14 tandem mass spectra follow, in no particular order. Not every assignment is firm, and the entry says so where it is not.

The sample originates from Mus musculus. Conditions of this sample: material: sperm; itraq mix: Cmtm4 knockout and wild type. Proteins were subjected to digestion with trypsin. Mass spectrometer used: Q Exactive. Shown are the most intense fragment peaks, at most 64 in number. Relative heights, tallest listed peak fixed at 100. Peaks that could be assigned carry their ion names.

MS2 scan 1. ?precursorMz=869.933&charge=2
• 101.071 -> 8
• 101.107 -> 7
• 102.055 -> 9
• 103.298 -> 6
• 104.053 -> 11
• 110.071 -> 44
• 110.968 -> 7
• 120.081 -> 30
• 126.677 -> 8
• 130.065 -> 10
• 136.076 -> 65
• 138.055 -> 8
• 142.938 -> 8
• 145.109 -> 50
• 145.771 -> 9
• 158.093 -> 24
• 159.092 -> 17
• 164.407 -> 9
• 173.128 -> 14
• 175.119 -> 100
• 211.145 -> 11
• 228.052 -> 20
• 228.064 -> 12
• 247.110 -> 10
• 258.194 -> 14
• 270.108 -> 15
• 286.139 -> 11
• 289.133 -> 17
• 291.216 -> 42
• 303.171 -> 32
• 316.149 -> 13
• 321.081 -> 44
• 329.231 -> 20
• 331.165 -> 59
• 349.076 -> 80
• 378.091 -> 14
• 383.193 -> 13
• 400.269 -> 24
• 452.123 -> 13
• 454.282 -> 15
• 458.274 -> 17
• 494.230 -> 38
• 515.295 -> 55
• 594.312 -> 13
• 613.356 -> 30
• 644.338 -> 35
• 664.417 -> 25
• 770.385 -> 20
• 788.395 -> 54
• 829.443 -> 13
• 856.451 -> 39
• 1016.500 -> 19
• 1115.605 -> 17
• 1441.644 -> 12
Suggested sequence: no confident match

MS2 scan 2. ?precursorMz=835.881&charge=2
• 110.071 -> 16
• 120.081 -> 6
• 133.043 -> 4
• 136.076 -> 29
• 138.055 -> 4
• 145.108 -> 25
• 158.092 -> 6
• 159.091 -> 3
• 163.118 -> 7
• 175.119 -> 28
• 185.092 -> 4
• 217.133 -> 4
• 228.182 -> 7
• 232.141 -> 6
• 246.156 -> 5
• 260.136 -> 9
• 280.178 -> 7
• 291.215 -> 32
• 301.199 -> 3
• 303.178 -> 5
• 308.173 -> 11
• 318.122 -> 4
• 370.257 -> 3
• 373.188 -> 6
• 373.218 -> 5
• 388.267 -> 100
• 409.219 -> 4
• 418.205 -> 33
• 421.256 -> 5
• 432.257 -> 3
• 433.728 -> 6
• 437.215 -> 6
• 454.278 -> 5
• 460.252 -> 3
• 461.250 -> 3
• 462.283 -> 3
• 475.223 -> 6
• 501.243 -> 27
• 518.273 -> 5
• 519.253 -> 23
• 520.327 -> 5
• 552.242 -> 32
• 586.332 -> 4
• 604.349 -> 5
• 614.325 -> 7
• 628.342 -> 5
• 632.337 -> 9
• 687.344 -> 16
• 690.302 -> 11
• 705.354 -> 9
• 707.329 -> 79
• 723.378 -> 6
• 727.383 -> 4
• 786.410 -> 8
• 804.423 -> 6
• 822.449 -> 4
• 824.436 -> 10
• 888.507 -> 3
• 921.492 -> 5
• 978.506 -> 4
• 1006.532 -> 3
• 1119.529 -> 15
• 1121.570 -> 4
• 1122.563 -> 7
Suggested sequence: no confident match

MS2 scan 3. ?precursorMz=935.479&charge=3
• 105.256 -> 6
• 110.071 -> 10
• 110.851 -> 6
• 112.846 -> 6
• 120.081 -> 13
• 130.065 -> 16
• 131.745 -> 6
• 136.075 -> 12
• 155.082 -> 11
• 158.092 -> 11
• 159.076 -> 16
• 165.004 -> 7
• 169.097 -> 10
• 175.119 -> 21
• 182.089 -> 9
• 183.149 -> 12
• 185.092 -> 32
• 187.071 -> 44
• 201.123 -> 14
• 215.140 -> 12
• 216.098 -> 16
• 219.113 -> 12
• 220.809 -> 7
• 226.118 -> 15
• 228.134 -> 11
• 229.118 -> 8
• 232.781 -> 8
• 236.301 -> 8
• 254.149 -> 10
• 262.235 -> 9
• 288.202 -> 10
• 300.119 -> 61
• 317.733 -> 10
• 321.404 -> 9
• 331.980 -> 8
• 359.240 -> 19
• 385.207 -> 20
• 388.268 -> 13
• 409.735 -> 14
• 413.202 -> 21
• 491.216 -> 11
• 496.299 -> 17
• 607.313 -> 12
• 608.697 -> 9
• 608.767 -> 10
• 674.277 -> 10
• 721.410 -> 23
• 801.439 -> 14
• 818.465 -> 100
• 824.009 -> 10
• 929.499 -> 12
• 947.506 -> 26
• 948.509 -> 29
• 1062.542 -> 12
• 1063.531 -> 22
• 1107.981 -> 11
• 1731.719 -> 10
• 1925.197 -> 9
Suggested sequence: no reliable match

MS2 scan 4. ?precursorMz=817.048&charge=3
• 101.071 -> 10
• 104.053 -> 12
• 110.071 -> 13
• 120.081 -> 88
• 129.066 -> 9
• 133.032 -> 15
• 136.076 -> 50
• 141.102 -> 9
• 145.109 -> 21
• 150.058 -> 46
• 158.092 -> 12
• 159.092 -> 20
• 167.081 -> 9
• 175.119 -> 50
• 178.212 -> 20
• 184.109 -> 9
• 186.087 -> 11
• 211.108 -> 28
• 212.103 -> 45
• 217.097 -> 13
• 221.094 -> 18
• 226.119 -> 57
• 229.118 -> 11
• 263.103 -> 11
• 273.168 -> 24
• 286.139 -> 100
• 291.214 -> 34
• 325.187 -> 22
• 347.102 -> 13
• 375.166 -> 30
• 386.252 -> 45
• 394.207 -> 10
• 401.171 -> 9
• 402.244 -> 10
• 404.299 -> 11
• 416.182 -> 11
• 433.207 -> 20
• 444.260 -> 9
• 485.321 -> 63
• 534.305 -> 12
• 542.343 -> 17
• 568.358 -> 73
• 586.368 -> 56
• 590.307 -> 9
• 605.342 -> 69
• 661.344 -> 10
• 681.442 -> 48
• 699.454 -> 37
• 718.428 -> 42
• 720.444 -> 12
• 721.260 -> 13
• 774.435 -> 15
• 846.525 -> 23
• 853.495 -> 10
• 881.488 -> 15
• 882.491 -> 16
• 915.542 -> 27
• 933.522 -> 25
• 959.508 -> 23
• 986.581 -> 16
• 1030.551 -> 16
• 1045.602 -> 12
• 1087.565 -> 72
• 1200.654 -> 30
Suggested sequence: unknown

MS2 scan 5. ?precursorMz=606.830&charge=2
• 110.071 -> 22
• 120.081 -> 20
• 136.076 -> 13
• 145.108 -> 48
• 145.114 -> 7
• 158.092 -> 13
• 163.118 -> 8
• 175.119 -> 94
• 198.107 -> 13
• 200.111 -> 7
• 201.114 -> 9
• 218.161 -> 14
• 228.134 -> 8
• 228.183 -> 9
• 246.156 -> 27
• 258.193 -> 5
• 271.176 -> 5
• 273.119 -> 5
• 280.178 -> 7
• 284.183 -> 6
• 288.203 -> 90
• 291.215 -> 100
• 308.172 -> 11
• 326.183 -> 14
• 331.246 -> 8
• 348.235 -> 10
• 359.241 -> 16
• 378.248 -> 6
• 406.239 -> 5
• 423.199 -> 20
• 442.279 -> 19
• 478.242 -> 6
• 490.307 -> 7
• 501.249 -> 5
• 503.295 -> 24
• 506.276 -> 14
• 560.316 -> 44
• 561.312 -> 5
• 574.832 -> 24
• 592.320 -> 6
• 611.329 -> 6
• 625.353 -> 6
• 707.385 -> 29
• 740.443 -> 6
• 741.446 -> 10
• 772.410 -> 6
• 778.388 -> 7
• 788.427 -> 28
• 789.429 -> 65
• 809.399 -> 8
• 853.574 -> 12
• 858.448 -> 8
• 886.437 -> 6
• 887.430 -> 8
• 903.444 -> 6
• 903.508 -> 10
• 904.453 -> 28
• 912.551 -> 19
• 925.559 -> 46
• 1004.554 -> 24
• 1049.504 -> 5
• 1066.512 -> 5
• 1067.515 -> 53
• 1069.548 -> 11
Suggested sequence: unknown

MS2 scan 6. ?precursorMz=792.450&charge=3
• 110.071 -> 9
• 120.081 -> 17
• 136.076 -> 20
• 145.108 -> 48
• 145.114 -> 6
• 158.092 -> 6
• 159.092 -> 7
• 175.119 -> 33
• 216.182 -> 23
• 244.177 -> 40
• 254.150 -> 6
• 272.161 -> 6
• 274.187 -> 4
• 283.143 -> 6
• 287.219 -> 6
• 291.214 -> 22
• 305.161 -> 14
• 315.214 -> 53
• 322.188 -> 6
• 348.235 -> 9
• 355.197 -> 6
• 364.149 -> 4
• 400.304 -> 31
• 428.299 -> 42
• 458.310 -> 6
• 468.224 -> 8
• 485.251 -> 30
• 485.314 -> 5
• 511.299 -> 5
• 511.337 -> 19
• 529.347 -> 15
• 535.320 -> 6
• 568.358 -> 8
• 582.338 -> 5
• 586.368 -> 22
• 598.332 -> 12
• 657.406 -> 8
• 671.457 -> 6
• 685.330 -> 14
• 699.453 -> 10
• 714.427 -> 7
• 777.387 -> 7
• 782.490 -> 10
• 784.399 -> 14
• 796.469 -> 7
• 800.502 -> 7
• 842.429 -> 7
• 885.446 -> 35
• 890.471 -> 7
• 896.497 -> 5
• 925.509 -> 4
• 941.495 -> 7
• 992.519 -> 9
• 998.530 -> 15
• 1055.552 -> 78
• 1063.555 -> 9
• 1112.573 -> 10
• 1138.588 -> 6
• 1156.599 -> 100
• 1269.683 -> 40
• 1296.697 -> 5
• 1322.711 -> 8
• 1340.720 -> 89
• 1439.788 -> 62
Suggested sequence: unidentified

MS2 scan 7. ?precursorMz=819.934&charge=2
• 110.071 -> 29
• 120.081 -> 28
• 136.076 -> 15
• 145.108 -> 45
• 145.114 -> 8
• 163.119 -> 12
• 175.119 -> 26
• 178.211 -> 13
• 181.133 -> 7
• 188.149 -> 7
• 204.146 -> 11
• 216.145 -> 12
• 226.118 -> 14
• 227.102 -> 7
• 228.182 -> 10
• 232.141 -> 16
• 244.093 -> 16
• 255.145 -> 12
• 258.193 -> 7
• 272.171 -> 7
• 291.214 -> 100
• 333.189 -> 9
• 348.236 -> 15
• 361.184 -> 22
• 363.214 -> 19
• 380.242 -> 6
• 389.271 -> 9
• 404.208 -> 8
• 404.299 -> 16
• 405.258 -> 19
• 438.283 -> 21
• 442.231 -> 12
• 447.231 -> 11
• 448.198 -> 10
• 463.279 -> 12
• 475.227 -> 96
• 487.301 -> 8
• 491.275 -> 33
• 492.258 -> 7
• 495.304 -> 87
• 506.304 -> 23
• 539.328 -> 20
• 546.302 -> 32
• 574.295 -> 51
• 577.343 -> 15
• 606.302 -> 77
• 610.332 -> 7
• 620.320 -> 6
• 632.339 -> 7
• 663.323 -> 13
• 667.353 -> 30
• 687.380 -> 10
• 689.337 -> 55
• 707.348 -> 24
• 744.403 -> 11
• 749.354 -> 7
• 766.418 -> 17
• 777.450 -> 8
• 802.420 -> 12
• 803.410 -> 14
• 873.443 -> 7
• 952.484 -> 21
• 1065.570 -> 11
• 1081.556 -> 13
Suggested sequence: no peptide assigned

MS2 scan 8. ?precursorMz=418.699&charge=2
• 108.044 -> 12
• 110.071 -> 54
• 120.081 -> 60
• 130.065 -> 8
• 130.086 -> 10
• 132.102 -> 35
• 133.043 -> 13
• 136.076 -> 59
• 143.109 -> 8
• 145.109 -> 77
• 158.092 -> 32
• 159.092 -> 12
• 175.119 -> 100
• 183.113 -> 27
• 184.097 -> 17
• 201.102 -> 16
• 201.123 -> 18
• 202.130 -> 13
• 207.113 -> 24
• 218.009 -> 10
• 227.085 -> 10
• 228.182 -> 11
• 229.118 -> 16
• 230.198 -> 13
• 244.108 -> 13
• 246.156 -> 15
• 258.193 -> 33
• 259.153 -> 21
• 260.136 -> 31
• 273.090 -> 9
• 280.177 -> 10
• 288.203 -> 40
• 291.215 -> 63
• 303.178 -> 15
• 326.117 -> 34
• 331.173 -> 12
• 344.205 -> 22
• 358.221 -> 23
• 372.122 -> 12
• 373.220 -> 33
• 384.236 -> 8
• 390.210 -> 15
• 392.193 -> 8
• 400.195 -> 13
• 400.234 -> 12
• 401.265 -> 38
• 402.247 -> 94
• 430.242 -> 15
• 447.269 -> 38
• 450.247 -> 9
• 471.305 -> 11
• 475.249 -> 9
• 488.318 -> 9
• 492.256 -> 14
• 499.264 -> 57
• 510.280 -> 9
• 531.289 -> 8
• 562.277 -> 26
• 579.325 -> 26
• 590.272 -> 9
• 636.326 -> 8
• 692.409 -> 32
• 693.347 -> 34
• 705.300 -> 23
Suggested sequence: none found

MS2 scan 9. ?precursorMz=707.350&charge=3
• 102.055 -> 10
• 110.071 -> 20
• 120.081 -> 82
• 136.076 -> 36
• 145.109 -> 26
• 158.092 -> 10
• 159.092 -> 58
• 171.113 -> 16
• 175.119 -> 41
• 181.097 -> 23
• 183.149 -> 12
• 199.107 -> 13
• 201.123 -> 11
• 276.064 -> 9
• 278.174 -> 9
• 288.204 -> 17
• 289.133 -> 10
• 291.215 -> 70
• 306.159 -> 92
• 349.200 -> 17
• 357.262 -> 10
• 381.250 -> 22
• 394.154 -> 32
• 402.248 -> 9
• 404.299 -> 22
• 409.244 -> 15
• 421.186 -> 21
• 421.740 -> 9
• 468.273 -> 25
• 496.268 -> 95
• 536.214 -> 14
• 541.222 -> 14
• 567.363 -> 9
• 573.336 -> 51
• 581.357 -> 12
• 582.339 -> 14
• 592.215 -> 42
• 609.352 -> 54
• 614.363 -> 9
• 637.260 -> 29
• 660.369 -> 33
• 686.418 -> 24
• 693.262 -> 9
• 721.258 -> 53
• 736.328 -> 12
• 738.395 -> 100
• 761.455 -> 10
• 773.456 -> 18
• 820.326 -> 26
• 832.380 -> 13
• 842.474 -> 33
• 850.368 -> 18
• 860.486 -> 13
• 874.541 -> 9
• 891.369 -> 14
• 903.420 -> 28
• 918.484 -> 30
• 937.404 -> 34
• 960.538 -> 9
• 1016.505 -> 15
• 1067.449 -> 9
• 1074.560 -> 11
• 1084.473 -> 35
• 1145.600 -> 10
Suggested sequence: no reliable match

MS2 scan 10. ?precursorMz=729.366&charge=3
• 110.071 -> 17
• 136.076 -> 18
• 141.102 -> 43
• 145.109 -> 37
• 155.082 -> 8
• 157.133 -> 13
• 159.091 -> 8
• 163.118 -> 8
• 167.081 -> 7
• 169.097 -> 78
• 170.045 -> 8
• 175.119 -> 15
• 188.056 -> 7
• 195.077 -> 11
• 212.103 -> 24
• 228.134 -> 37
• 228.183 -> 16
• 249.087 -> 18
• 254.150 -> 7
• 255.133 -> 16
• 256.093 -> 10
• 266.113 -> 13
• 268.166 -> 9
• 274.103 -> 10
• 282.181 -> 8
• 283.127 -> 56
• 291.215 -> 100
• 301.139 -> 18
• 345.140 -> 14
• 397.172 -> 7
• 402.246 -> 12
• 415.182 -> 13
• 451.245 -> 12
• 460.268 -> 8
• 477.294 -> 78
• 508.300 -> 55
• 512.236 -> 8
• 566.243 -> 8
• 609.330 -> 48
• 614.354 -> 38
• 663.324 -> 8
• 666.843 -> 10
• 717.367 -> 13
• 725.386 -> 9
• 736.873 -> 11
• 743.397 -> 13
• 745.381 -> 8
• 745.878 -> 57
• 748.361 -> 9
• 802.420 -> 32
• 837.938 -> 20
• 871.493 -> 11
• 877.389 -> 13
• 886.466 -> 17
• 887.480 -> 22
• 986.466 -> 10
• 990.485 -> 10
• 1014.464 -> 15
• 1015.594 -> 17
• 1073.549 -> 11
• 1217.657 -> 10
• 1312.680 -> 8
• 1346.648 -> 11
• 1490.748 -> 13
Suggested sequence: no confident match

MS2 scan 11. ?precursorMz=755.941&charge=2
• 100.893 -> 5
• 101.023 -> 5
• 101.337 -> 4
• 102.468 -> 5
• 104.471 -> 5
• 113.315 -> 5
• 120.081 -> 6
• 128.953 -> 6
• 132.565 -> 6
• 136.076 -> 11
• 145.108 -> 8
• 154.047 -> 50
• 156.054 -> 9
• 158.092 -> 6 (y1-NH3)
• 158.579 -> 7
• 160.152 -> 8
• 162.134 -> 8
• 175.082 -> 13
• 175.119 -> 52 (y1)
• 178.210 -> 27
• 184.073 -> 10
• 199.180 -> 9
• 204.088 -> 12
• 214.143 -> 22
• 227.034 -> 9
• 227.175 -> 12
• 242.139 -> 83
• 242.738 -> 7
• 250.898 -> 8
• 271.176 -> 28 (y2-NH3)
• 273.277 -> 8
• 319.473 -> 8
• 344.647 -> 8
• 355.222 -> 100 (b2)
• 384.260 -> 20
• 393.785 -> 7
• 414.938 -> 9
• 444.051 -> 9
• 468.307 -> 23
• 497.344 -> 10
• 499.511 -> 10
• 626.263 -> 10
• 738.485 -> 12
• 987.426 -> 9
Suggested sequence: (ac)-RRRAAILPSC(cam)LR - tentative, 40%

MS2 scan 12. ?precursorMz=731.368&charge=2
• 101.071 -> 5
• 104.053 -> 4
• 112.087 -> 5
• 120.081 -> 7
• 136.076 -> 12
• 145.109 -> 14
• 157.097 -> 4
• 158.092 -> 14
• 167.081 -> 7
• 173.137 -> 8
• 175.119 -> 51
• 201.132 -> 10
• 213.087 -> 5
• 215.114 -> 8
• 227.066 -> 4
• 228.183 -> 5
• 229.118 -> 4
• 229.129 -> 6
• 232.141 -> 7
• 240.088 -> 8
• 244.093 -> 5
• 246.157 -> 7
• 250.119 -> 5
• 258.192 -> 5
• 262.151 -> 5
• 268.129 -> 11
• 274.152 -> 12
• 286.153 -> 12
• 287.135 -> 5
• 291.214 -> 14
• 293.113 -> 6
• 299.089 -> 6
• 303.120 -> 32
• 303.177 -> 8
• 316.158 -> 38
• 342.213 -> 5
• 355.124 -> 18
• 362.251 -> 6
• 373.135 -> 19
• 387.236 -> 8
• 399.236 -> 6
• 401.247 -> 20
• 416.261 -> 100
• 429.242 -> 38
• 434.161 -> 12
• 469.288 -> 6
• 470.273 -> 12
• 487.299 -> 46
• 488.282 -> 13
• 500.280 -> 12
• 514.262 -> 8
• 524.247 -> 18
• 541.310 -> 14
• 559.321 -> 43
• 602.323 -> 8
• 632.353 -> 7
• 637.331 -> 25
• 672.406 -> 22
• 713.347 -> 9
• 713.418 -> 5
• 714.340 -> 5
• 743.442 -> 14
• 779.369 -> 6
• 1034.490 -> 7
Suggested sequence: unknown

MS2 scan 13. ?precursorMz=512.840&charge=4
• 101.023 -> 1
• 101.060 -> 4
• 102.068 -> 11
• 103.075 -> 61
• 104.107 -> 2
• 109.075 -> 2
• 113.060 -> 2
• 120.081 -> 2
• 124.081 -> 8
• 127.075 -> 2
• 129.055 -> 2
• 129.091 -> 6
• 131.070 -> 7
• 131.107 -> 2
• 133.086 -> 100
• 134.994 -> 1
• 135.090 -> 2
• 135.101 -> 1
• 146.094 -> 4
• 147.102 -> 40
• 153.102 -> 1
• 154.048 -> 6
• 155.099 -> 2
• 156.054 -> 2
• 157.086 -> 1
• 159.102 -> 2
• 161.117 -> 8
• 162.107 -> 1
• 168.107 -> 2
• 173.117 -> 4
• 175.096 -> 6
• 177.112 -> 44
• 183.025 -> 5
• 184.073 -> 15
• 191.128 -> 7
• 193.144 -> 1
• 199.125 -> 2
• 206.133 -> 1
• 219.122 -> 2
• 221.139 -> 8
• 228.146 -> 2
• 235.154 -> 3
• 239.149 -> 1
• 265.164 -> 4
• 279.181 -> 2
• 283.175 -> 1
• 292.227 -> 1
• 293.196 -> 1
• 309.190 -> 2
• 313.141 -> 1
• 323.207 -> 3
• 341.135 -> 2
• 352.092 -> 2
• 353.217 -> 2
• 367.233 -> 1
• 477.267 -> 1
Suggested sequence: no confident match

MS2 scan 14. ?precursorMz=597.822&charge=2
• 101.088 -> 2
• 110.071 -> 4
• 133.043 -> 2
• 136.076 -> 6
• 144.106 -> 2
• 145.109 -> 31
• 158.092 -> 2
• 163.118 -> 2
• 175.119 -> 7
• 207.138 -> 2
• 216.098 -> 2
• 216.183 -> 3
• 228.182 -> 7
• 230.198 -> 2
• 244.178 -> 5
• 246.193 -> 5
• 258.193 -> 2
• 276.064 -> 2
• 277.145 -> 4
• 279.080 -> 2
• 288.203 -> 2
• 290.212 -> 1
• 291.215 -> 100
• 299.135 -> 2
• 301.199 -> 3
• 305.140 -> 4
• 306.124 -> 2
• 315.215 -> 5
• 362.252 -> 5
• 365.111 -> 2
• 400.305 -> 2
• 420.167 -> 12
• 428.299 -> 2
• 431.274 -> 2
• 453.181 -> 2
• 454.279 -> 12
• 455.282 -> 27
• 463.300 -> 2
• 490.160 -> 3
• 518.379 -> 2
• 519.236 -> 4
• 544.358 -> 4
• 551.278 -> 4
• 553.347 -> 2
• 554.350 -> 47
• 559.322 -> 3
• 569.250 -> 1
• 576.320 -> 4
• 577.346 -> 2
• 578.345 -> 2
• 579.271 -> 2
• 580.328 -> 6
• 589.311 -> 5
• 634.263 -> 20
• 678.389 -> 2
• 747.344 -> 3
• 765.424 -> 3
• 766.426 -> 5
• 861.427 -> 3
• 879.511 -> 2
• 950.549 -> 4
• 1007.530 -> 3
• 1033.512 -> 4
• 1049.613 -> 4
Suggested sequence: unassigned